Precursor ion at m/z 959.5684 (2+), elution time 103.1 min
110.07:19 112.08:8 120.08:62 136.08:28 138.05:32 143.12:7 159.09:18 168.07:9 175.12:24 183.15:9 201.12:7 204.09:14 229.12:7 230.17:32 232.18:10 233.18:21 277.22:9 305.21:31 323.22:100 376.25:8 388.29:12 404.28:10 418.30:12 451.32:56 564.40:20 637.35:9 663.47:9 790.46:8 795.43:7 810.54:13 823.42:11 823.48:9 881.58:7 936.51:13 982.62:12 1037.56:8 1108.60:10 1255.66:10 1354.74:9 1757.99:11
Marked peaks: 451.32 (y1); 564.40 (y2); 663.47 (y3); 810.54 (y4); 881.58 (y5); 982.62 (y6); 637.35 (b4); 823.42 (b5); 936.51 (b6); 1037.56 (b7); 1108.60 (b8); 1255.66 (b9); 1354.74 (b10); 795.43 (a5); 120.08 (immonium F); 159.09 (immonium W); 305.21 (cleaved tag)
Likeliest peptide: [TMTpro]-GSSTWLTAFVLK[TMTpro]
Match confidence: very strong
Formula: C78[13C]14H146N16[15N]4O23; Calculated monoisotopic mass: 1917.1221 Da; Cleavages seen: 8 of 11; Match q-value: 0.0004; Taxon: Homo sapiens; Precursor neutral mass: 1917.122 Da; Order not shown by the fragments: G1-T4

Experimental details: Organism of origin: Homo sapiens. Protease for the digest: trypsin. Mass spectrometer Orbitrap Exploris 480, fragmentation HCD.